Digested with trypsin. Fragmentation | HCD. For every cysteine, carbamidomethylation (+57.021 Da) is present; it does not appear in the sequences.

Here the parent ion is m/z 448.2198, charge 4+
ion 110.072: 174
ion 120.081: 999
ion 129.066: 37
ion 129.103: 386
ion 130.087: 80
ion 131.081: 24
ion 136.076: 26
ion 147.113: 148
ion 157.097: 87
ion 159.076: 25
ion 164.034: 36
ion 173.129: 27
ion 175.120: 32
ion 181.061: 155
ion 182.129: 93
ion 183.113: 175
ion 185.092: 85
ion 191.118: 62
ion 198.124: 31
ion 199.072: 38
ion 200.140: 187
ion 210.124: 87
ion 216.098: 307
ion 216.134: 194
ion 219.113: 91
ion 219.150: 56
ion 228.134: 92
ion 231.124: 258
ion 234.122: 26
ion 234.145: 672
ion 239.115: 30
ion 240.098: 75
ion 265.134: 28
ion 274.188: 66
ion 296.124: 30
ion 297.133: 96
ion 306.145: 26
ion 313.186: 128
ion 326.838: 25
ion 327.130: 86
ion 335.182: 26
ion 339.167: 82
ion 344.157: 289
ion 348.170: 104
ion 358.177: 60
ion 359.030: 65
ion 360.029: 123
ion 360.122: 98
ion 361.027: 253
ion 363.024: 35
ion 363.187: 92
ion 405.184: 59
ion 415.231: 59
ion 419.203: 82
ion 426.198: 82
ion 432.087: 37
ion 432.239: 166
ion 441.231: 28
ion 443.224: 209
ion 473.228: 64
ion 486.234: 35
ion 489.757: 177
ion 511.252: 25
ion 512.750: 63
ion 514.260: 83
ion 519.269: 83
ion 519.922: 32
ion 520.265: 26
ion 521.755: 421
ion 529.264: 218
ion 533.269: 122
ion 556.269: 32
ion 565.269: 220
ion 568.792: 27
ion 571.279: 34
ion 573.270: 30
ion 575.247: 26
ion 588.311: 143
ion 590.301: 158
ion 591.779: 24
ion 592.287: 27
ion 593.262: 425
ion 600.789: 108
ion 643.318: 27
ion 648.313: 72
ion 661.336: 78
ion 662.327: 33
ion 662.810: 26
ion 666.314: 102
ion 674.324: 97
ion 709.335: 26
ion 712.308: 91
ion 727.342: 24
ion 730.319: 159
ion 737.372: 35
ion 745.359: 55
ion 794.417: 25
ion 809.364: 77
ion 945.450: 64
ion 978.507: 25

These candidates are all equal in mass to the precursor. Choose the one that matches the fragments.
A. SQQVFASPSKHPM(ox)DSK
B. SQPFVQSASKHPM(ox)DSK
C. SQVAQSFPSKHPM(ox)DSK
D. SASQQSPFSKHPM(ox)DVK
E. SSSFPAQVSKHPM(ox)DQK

The peptide is SQQVFASPSKHPM(ox)DSK (A). Ion types: b and y; matched: 17 for A, 8 for B, 12 for C, 2 for D and 1 for E.

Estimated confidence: near certain
Ion assignments:
ion	m/z
imm. H	110.072
imm. F	120.081
y1-H2O	129.103
y1-NH3	130.087
int(AS-CO)	131.081
y1	147.113
int(SP-CO)	157.097
int(AS)	159.076
int(SP)	185.092
int(FA-CO)	191.118
b2-NH3	199.072
int(QV-CO)	200.140
b2	216.098
y2-H2O	216.134
int(FA)	219.113
int(QV)	228.134
y2	234.145
y4-NH3++	240.098
y5-CH4SO++	265.134
y5++	297.133
int(FAS)	306.145
int(PSK)	313.186
b3-NH3	327.130
b3	344.157
y9+++	348.170
int(PM(ox)D)	360.122
a4	415.231
b4-NH3	426.198
y8-CH4SO++	441.231
b4	443.224
y8++	473.228
y9-CH4SO++	489.757
y9-H2O++	512.750
y9++	521.755
y5-CH4SO	529.264
y10-CH4SO++	533.269
y10-H2O++	556.269
y10++	565.269
y11-CH4SO++	568.792
b5-NH3	573.270
y5-H2O	575.247
b5	590.301
y11-H2O++	591.779
y5	593.262
y11++	600.789
b6-H2O	643.318
b6	661.336
y12++	674.324
y6-H2O	712.308
y6	730.319
y7-CH4SO	794.417
y8	945.450
y9-CH4SO	978.507